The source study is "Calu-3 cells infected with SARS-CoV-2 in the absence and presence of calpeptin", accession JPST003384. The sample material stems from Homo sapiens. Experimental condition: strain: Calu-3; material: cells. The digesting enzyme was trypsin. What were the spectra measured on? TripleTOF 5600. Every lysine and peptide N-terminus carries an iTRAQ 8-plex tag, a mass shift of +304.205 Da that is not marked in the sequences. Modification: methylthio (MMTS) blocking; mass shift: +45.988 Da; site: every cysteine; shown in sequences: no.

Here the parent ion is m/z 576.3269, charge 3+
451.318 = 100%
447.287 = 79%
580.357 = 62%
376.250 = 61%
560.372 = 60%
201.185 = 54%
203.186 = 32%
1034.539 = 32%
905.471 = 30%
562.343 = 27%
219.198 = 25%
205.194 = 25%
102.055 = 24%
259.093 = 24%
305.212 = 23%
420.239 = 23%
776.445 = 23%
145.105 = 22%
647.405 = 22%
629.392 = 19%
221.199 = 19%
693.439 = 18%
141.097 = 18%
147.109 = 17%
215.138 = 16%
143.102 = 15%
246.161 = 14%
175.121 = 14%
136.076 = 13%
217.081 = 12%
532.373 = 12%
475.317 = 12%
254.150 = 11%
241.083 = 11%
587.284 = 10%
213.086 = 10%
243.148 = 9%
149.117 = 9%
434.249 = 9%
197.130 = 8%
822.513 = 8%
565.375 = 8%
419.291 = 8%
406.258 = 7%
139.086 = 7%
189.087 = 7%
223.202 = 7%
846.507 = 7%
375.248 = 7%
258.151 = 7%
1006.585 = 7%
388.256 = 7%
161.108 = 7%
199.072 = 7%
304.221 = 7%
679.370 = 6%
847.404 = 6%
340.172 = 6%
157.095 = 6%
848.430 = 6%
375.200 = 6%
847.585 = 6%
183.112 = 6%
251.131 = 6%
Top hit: AALSEEELEK - 0.99
Elemental formula: C61[13C]14H127N17[15N]2O26
Monoisotopic mass: 1725.9610 Da
Error: -1.2 ppm
Intensity explained: 53%
Backbone bonds with an ion: 8 of 9
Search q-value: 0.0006
From protein: Eukaryotic translation initiation factor 4 gamma 1 (EIF4G1, Q04637)
Taxon: Homo sapiens
What each peak is: {"102.06": "immonium E", "189.09": "internal SE-CO", "199.07": "internal SE-H2O", "217.08": "internal SE", "241.08": "internal EE-H2O", "259.09": "internal EE", "305.21": "intact tag", "376.25": "b1", "419.29": "a2", "447.29": "b2", "451.32": "y1", "532.37": "a3", "560.37": "b3", "562.34": "y2-H2O", "580.36": "y2", "629.39": "b4-H2O", "647.41": "b4", "693.44": "y3", "776.45": "b5", "1034.54": "b7"}